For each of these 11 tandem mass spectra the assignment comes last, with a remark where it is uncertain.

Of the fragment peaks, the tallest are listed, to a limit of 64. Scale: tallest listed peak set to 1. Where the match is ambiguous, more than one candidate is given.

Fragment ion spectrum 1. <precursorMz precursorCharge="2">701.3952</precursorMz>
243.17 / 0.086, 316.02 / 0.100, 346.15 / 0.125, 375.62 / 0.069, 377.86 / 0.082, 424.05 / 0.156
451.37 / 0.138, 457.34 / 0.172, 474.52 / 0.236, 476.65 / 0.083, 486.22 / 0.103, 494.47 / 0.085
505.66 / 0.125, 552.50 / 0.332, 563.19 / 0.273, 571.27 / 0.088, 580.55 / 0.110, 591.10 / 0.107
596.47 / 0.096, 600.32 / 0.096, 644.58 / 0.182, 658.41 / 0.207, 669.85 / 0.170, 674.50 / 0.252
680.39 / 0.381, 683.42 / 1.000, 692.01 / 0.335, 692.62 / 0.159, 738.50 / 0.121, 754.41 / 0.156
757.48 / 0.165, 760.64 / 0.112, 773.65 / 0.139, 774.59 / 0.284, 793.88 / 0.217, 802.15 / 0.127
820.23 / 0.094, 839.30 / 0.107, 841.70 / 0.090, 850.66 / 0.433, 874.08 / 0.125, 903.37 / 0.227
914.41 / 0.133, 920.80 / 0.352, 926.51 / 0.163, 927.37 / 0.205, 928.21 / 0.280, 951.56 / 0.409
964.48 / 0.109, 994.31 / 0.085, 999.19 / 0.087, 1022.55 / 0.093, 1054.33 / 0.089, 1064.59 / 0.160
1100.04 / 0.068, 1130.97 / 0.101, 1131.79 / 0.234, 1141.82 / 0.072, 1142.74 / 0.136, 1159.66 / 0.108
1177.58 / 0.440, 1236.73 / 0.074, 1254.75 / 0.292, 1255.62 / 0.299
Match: (+26)-VVLLTGETSTDLK
Probability correct: 85%
Mass error: -0.3 ppm
Matched intensity: 29%
Bonds covered: 9 of 12
Order taken from the database: V1-V2, G6-E7, T10-D11
Marked peaks:
m/z 563.19: y5
m/z 850.66: y8
m/z 951.56: y9
m/z 1064.59: y10
m/z 1177.58: y11
m/z 451.37: b4
m/z 552.50: b5
m/z 738.50: b7
m/z 926.51: b9
m/z 1142.74: b11
m/z 1255.62: b12
m/z 243.17: y2-NH3
m/z 1159.66: y11-H2O
m/z 692.01: precursor-H2O 2+

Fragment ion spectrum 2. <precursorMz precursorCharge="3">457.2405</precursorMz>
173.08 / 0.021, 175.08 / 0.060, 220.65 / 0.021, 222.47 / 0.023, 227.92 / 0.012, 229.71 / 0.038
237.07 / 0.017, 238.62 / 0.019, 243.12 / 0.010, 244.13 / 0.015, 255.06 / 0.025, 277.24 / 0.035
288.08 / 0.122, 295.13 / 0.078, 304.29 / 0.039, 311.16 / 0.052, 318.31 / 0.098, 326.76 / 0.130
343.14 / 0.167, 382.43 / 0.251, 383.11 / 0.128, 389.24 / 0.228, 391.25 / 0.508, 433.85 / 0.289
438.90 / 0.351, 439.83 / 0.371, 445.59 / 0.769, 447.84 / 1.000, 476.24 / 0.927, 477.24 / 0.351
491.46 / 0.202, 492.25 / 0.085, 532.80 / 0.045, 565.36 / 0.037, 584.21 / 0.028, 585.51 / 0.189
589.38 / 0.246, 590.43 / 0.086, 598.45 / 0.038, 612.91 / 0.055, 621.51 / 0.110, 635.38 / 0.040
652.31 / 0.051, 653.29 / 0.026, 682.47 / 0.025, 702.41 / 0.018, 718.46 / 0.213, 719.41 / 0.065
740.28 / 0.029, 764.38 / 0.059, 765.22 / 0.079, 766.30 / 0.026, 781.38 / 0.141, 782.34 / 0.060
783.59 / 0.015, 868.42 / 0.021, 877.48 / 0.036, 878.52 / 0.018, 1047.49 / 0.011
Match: KNHEE(me)EISTLR
Probability correct: 80%
Lower-ranked matches: KNHE(me)EEISTLR (prob. 10%)
Localization is not certain.
Marked peaks for the first candidate:
m/z 175.08: y1
m/z 288.08: y2
m/z 389.24: y3
m/z 476.24: y4
m/z 589.38: y5
m/z 295.13: y5 2+
m/z 718.46: y6
m/z 621.51: y10 2+
m/z 243.12: b2
m/z 652.31: b5
m/z 326.76: b5 2+
m/z 781.38: b6
m/z 391.25: b6 2+
m/z 447.84: b7 2+
m/z 491.46: b8 2+
m/z 598.45: b10 2+
m/z 382.43: b6-H2O 2+
m/z 438.90: b7-H2O 2+
m/z 532.80: b9-H2O 2+
m/z 477.24: y4 M+1
m/z 590.43: y5 M+1
m/z 653.29: b5 M+1
m/z 719.41: y6 M+1
m/z 782.34: b6 M+1

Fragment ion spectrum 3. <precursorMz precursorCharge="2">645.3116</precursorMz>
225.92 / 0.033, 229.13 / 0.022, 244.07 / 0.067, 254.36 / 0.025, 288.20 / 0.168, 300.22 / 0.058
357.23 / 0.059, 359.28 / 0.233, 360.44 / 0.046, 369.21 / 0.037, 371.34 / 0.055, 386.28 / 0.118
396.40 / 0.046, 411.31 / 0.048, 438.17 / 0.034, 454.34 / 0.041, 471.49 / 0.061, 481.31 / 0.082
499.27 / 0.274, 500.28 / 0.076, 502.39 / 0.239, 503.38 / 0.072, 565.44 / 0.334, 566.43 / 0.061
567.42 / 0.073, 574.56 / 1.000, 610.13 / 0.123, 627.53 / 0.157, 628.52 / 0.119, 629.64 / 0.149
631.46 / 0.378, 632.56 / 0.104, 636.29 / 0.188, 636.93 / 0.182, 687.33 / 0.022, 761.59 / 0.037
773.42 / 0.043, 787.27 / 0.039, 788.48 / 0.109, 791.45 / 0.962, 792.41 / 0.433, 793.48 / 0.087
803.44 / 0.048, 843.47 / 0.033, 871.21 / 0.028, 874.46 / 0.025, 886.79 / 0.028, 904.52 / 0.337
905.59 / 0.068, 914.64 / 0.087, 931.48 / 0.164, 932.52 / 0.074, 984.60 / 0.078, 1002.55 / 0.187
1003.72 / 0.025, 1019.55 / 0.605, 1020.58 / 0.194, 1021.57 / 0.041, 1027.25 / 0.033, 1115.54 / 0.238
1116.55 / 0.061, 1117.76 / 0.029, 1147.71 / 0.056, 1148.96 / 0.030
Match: AAQDLC(cam)EE(me)ALR
Probability correct: 90%
Mass error: +0.4 ppm
Matched intensity: 80%
Bonds covered: 10 of 10
Order taken from the database: none
Marked peaks:
m/z 288.20: y2
m/z 359.28: y3
m/z 502.39: y4
m/z 631.46: y5
m/z 791.45: y6
m/z 396.40: y6 2+
m/z 904.52: y7
m/z 1019.55: y8
m/z 1147.71: y9
m/z 574.56: y9 2+
m/z 610.13: y10 2+
m/z 386.28: b4
m/z 499.27: b5
m/z 788.48: b7
m/z 931.48: b8
m/z 1115.54: b10
m/z 773.42: y6-H2O
m/z 565.44: y9-H2O 2+
m/z 369.21: b4-NH3
m/z 481.31: b5-H2O
m/z 984.60: b9-H2O
m/z 1002.55: b9 or y8-NH3
m/z 636.29: precursor-H2O 2+
m/z 360.44: y3 M+1
m/z 500.28: b5 M+1
m/z 503.38: y4 M+1
m/z 632.56: y5 M+1
m/z 792.41: y6 M+1
m/z 905.59: y7 M+1
m/z 932.52: b8 M+1
m/z 1020.58: y8 M+1
m/z 1116.55: b10 M+1

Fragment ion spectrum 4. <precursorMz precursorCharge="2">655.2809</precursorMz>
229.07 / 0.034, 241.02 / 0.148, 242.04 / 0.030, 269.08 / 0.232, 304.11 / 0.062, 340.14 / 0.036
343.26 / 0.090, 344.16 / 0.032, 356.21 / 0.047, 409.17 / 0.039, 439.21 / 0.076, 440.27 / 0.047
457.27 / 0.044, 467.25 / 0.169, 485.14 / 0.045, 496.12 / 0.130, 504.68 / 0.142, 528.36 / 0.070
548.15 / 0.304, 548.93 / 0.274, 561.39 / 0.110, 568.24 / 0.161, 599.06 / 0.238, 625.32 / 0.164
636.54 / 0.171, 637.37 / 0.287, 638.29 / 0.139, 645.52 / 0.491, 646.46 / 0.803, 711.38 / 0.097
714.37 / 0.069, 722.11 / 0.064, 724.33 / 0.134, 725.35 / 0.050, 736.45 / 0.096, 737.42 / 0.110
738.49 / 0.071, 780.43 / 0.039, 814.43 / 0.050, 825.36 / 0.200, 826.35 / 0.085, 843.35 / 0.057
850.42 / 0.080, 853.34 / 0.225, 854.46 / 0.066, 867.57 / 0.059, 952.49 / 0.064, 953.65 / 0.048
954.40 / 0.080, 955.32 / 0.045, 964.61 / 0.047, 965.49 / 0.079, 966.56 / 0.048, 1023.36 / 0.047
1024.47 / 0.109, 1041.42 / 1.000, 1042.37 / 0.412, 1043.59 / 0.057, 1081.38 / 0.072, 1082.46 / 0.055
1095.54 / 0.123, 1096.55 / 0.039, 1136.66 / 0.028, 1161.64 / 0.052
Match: (+26)-LESENDEYER
Probability correct: 80%
Marked peaks:
m/z 304.11: y2
m/z 711.38: y5
m/z 825.36: y6
m/z 954.40: y7
m/z 1041.42: y8
m/z 269.08: b2
m/z 356.21: b3
m/z 485.14: b4
m/z 714.37: b6
m/z 843.35: b7
m/z 1023.36: y8-H2O
m/z 1024.47: y8-NH3
m/z 457.27: a4
m/z 467.25: y3 or b4-H2O
m/z 646.46: precursor-H2O 2+
m/z 955.32: y7 M+1
m/z 1042.37: y8 M+1

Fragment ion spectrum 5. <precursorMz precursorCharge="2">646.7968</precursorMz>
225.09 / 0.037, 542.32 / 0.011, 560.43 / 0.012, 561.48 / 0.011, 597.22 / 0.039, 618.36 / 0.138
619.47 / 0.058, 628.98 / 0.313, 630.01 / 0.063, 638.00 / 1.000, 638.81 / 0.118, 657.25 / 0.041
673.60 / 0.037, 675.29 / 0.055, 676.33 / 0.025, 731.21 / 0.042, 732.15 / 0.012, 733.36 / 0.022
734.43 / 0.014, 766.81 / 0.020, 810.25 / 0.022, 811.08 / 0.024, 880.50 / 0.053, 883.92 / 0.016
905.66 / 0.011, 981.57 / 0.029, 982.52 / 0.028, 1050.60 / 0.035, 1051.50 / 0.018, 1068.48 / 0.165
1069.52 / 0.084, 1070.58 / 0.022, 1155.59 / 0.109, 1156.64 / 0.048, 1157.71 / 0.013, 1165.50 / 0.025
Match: HSSTFDQTAE(me)R
Probability correct: 85%
Mass error: -0.2 ppm
Matched intensity: 69%
Bonds covered: 6 of 10
Order taken from the database: Q7-R11
Marked peaks:
m/z 618.36: y5
m/z 733.36: y6
m/z 880.50: y7
m/z 981.57: y8
m/z 1068.48: y9
m/z 1155.59: y10
m/z 225.09: b2
m/z 675.29: b6
m/z 1050.60: y9-H2O
m/z 542.32: b5-H2O
m/z 657.25: b6-H2O
m/z 638.00: precursor-H2O 2+
m/z 619.47: y5 M+1
m/z 676.33: b6 M+1
m/z 1069.52: y9 M+1
m/z 1156.64: y10 M+1

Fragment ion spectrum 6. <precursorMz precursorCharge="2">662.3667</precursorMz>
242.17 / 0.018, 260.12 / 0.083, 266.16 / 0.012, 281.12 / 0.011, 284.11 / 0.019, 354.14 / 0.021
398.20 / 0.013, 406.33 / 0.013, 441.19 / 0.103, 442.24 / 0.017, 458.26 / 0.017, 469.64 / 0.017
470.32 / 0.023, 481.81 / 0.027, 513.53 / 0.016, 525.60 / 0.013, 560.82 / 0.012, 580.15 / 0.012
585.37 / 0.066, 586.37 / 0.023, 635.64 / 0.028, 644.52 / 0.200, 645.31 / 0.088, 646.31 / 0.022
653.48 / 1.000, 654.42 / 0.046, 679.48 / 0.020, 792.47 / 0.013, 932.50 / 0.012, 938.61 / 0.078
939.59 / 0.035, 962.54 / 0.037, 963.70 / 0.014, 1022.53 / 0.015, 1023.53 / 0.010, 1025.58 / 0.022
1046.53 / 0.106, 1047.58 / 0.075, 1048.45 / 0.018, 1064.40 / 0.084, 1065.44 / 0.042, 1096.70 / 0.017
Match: (ac)-ANASPQKPLDLK
Probability correct: 40%
Marked peaks:
m/z 260.12: y2
m/z 585.37: y5
m/z 938.61: y8
m/z 1025.58: y9
m/z 1064.40: b10
m/z 470.32: y4-H2O
m/z 1046.53: b10-H2O
m/z 653.48: precursor-H2O 2+
m/z 586.37: y5 M+1
m/z 939.59: y8 M+1
m/z 1065.44: b10 M+1

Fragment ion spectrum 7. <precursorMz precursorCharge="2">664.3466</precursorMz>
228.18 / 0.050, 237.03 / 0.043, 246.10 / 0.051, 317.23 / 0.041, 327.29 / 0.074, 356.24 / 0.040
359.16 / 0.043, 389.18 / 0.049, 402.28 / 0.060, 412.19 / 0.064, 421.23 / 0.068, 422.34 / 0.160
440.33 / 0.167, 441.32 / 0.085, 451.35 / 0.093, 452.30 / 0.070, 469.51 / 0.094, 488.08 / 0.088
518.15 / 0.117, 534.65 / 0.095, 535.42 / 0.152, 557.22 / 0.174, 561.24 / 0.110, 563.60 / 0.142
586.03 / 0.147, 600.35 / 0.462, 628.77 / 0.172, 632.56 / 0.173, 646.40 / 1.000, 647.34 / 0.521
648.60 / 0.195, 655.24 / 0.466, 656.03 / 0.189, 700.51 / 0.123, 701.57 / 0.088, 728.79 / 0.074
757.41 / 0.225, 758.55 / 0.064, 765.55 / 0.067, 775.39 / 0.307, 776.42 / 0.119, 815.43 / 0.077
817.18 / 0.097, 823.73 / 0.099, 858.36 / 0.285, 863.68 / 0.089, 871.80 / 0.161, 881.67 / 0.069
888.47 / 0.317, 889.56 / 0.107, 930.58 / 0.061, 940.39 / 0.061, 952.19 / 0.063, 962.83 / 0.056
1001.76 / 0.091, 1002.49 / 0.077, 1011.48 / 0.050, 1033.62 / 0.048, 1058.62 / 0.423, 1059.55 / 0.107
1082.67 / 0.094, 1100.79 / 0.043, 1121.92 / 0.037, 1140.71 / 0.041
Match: (ac)-VQGLLEEEAAAR
Probability correct: 85%
Mass error: +0.5 ppm
Matched intensity: 50%
Bonds covered: 8 of 11
Order taken from the database: V1-Q2, A11-R12
Marked peaks:
m/z 246.10: y2
m/z 317.23: y3
m/z 646.40: y6
m/z 775.39: y7
m/z 888.47: y8
m/z 1058.62: y10
m/z 327.29: b3
m/z 440.33: b4
m/z 940.39: b8
m/z 1011.48: b9
m/z 1082.67: b10
m/z 228.18: y2-H2O
m/z 757.41: y7-H2O
m/z 422.34: b4-H2O
m/z 535.42: b5-H2O
m/z 655.24: precursor-H2O 2+
m/z 647.34: y6 M+1
m/z 758.55: y7-H2O M+1
m/z 776.42: y7 M+1
m/z 889.56: y8 M+1
m/z 1059.55: y10 M+1

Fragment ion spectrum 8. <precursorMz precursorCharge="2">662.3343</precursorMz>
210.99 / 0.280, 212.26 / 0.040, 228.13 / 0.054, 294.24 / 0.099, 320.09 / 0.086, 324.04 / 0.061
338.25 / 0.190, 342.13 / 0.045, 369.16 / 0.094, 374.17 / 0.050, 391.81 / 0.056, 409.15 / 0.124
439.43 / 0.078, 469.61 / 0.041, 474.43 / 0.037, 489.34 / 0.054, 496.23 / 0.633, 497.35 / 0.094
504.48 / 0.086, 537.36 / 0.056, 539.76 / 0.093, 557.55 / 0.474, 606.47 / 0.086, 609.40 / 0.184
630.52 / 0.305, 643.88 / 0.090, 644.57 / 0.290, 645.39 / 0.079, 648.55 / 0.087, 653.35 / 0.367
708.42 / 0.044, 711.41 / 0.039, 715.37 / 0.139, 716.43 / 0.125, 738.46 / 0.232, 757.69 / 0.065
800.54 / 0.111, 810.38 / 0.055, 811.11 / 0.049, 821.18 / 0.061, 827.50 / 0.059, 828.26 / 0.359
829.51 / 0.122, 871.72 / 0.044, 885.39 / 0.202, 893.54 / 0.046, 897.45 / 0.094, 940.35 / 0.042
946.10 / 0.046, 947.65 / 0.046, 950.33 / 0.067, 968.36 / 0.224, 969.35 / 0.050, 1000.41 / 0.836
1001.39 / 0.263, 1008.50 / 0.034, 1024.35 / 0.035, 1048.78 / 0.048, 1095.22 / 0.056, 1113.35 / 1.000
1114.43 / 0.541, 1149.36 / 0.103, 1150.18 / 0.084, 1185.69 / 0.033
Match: (+26)-LALDM(ox)EISAYR
Probability correct: 75%
Marked peaks:
m/z 338.25: y2
m/z 409.15: y3
m/z 496.23: y4
m/z 609.40: y5
m/z 738.46: y6
m/z 885.39: y7
m/z 1000.41: y8
m/z 1113.35: y9
m/z 557.55: y9 2+
m/z 210.99: b2
m/z 324.04: b3
m/z 715.37: b6
m/z 828.26: b7
m/z 1149.36: b10
m/z 320.09: y2-H2O
m/z 810.38: b7-H2O
m/z 897.45: b8-H2O
m/z 968.36: b9-H2O
m/z 653.35: precursor-H2O 2+
m/z 497.35: y4 M+1
m/z 969.35: b9-H2O M+1
m/z 1001.39: y8 M+1
m/z 1114.43: y9 M+1
m/z 1150.18: b10 M+1

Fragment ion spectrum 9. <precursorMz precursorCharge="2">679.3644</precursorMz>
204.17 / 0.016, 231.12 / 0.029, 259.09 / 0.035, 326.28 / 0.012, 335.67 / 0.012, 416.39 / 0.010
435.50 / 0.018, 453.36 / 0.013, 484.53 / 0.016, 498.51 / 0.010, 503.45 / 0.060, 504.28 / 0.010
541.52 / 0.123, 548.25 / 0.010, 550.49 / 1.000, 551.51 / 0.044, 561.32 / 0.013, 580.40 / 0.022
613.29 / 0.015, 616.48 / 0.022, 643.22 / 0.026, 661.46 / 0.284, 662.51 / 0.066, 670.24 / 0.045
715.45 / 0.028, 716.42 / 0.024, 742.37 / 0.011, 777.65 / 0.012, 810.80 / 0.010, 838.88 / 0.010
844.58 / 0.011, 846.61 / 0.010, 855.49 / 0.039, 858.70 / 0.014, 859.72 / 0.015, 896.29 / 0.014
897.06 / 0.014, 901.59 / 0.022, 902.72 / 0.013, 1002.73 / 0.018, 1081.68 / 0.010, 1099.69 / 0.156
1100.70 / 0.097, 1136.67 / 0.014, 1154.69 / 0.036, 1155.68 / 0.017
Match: none found

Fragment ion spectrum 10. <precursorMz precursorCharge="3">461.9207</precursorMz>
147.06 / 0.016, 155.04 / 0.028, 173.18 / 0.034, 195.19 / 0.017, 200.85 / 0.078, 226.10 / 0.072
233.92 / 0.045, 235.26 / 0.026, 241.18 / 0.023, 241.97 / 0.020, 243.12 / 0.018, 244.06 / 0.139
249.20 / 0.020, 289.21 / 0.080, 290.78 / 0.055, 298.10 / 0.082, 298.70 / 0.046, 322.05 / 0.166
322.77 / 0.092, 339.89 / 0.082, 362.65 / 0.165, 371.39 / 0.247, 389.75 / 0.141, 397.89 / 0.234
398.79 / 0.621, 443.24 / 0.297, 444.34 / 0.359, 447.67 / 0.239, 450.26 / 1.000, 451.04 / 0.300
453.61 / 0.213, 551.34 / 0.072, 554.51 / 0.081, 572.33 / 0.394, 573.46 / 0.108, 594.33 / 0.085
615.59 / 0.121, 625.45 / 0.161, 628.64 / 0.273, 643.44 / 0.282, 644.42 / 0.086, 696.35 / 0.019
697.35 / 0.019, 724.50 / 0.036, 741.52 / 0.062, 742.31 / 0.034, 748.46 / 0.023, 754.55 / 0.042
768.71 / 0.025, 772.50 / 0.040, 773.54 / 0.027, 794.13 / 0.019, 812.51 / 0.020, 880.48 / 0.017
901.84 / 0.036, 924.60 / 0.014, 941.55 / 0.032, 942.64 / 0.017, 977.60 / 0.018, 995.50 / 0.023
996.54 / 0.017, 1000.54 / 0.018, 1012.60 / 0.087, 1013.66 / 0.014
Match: (+26)-KKAEEEAEAKPK
Probability correct: 90%
Mass error: -0.2 ppm
Matched intensity: 36%
Bonds covered: 8 of 11
Order taken from the database: A3-E5, P11-K12
Marked peaks:
m/z 244.06: y2
m/z 443.24: y4
m/z 572.33: y5
m/z 643.44: y6
m/z 322.05: y6 2+
m/z 772.50: y7
m/z 551.34: y10 2+
m/z 615.59: y11 2+
m/z 155.04: b1
m/z 741.52: b6
m/z 371.39: b6 2+
m/z 941.55: b8
m/z 1012.60: b9
m/z 226.10: y2-H2O
m/z 594.33: b5-H2O
m/z 397.89: b7-H2O 2+
m/z 995.50: b9-NH3
m/z 573.46: y5 M+1
m/z 644.42: y6 M+1
m/z 942.64: b8 M+1
m/z 996.54: b9-NH3 M+1
m/z 1013.66: b9 M+1

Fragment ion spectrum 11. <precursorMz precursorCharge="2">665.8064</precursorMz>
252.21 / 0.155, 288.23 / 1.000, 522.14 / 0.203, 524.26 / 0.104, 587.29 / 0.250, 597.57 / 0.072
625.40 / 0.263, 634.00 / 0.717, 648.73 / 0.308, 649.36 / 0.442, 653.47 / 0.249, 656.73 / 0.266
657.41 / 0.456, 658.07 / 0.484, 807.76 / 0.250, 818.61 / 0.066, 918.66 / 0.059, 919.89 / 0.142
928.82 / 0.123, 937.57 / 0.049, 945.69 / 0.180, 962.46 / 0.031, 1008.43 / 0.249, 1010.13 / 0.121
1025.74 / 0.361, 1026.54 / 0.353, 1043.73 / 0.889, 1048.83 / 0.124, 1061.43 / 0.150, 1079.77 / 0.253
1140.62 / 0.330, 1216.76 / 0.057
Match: NHE(me)EEM(ox)KDLR
Probability correct: 70%
Lower-ranked matches: NHEE(me)EM(ox)KDLR (prob. 20%)
Localization is not certain.
Marked peaks for the first candidate:
m/z 288.23: y2
m/z 807.76: y6
m/z 1079.77: y8
m/z 1216.76: y9
m/z 252.21: b2
m/z 524.26: b4
m/z 653.47: b5
m/z 928.82: b7
m/z 1043.73: b8
m/z 918.66: y7-H2O
m/z 1025.74: b8-H2O
m/z 625.40: a5

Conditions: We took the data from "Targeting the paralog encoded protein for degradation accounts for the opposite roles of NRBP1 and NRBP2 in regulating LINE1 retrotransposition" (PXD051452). The origin of the sample is Homo sapiens. The study asks how the paralogous pseudokinases NRBP1 and NRBP2 regulate LINE1 retrotransposition. Endogenous NRBP1/2 was immunoprecipitated from MCF-7 cells with an antibody recognising both proteins and compared with a normal rabbit IgG control, in three replicates, to define the interactome. The digesting enzyme was trypsin. Low-resolution MS/MS; allow 0.5 m/z on fragment masses.